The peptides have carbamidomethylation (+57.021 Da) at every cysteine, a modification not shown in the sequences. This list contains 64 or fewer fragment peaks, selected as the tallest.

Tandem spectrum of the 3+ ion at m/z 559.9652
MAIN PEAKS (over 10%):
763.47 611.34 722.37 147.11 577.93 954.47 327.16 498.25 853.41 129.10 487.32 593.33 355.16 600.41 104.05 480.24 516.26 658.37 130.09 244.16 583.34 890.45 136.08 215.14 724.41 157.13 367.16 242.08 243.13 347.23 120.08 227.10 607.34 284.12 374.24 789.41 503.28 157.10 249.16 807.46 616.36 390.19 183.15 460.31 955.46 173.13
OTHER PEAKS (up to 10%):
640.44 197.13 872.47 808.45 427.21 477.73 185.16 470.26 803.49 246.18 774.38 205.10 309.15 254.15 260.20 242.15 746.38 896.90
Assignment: IPEGTILTMDM[Oxidation]LTVK, probability 98%
Formula: C73H128N16O24S2 | Matched intensity: 50% | Protein: N-acetylneuraminate-9-phosphate synthase (NANS, Q9NR45) | Measured neutral mass: 1676.874 Da | Residues whose order the peaks leave open: I1-T5
Peak assignments: 147.11 [y1], 246.18 [y2], 347.23 [y3], 460.31 [y4], 607.34 [y5], 722.37 [y6], 853.41 [y7], 427.21 [y7^2], 954.47 [y8], 477.73 [y8^2], 498.25 [b5], 611.34 [b6], 724.41 [b7], 129.10 [y1-H2O], 130.09 [y1-NH3], 789.41 [y7-CH4SO], 774.38 [y14-NH3^2], 480.24 [b5-H2O], 593.33 [b6-H2O], 807.46 [b8-H2O], 183.15 [a2], 583.34 [a6], 197.13 [TI-H2O internal], 215.14 [TI internal], 227.10 [PE internal], 284.12 [PEG internal], 104.05 [imm. M]

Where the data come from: The sample material stems from Homo sapiens. Recorded for this sample: material: colorectal tissue, microdissected cells (FFPE); clinical group: adenoma. Proteins were subjected to digestion with trypsin. The peptide ions were fragmented by HCD.